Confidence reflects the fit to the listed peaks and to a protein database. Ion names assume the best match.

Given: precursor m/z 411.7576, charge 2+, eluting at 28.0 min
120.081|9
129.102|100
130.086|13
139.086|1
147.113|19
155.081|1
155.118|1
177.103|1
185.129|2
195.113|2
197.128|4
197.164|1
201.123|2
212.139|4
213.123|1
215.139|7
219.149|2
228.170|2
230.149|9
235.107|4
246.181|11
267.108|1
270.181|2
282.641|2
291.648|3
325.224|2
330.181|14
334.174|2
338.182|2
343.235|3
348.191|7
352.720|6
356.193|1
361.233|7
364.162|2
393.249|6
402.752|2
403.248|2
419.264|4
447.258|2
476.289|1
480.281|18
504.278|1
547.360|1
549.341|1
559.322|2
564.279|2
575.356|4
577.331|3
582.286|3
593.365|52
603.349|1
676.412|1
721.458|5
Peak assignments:
Imm-F	120.081
y1-H2O+	129.102
y1-NH3+	130.086
y1+	147.113
int. LS	201.123
b2-H2O+	212.139
b2-NH3+	213.123
y2-H2O+	228.170
b2+	230.149
int. SF	235.107
y2+	246.181
b3-H2O+	325.224
int. LSF-H2O	330.181
int. SFV	334.174
b3+	343.235
int. LSF	348.191
y6-NH3++	352.720
y6++	361.233
y3+	393.249
p-H2O++	402.752
p-NH3++	403.248
int. LSFV	447.258
int. KLSF	476.289
y4+	480.281
a5+	549.341
b5-H2O+	559.322
y5-H2O+	575.356
b5+	577.331
y5+	593.365
y6+	721.458
Rank 1: TKLSFVK
Match confidence: confident, 99%
PTMs: none; Molecular formula: C39H67N9O10; Calculated monoisotopic mass: 821.5011 Da; Explained intensity: 86%; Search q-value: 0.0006; From protein: Alpha-2-macroglobulin (A2M, P01023); Protein positions: 348-354; Taxon: Homo sapiens; Neutral mass: 821.501 Da; Cleavage: one end was not made by the enzyme

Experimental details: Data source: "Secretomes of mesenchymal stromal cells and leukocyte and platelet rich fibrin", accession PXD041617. Species sampled: Homo sapiens. Recorded for this sample: material: L-PRF conditioned medium; extract: conditioned medium, 3 kDa ultrafiltration. For digestion, trypsin was used. Run on LTQ Orbitrap Elite, fragmented with HCD.